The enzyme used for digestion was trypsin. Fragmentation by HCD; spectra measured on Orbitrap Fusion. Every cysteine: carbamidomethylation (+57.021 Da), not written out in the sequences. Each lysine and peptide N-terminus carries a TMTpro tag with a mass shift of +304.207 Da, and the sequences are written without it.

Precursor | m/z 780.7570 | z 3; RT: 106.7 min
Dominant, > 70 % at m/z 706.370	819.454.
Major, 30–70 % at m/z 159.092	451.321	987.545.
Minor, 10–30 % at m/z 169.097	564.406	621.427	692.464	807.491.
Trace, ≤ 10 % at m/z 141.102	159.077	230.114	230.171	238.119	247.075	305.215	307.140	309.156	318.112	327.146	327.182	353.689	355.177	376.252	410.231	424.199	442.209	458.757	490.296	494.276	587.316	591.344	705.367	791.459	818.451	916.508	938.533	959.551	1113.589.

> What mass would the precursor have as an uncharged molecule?
From (m/z − 1.00728) × 3 we get 2339.249 Da.

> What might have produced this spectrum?
ANTDLPAWSAAMDAGLK (confidence 0.99)

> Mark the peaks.
| m/z | ion |
|---|---|
| 141.102 | internal-PA-CO |
| 159.077 | internal-SA |
| 159.092 | immonium W |
| 169.097 | internal-PA |
| 230.114 | internal-SAA |
| 247.075 | internal-MD |
| 305.215 | tag ion |
| 318.112 | internal-AMD |
| 355.177 | internal-PAW |
| 376.252 | b1 |
| 442.209 | internal-PAWS |
| 451.321 | y1 |
| 490.296 | b2 |
| 564.406 | y2 |
| 591.344 | b3 |
| 621.427 | y3 |
| 692.464 | y4 |
| 706.370 | b4 |
| 791.459 | a5 |
| 807.491 | y5 |
| 819.454 | b5 |
| 916.508 | b6 |
| 938.533 | y6 |
| 959.551 | a7 |
| 987.545 | b7 |

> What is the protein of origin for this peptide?
Triokinase/FMN cyclase (Tkfc, Q4KLZ6), residues 464 to 480.

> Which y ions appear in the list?
y1, y2, y3, y4, y5 and y6.